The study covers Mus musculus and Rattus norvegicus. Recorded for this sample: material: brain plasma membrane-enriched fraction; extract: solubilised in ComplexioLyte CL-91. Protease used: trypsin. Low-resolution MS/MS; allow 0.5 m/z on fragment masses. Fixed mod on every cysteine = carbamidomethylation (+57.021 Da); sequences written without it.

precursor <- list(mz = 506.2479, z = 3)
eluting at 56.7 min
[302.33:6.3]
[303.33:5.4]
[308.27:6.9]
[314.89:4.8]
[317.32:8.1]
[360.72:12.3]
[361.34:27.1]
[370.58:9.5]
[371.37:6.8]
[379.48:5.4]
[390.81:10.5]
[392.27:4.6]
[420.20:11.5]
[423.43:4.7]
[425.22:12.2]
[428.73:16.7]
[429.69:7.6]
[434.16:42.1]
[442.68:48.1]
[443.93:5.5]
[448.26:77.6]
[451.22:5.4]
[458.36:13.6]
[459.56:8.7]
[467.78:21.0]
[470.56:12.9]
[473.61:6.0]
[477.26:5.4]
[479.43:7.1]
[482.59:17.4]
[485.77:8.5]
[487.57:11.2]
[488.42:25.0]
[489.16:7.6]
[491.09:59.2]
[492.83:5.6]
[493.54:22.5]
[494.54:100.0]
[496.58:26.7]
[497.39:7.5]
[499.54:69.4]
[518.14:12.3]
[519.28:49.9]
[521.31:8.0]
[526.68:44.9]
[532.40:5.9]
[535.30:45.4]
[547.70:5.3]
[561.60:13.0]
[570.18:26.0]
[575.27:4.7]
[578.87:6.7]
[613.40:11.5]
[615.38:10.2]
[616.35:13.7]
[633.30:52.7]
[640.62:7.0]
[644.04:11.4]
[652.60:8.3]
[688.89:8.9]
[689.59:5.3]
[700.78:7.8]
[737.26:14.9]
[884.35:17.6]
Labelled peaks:
- y3 +SVR, 361.34
- y4 +S, 448.26
- y5 +A, 519.28
- y6 +N, 633.30
- y6^2, 317.32
- y7^2 +F, 390.81
- b6, 737.26
- b7 +F, 884.35
- b7^2, 442.68
- b9^2 +NA, 535.30
- b10^2 +S, 578.87
- b11-H2O^2, 613.40
Plausible peptides: {"GIHEWNFNASSVR": "confident, 99%"}
Modifications: none; Molecular formula: C67H97N21O20; Calculated monoisotopic mass: 1515.7219 Da; Mass error: -0.0 ppm; Matched intensity: 32%; Backbone bonds with an ion: 5 of 12; Observed mass: 1515.722 Da; Stretches of unproven order: G1-N6, S11-R13